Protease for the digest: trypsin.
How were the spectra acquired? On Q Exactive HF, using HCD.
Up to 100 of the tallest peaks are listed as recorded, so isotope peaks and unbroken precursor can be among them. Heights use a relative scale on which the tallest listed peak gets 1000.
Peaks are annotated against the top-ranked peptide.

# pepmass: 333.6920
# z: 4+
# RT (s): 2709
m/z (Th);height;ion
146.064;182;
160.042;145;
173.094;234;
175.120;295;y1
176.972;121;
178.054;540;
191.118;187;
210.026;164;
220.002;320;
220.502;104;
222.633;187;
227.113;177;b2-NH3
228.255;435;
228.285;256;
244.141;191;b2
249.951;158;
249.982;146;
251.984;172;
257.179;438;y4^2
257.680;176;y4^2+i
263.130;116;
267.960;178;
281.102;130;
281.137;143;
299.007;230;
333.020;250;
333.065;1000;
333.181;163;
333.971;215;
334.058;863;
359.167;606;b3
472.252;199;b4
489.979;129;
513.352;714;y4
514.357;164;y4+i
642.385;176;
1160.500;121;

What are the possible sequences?
SRDLFAEPIKR (99%)

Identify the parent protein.
Phosphoglycerate kinase (LOC112459964, A0A6J1QCU2, Temnothorax curvispinosus), residues 318 to 328 (shared; other genes: 1).

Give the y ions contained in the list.
y1 and y4.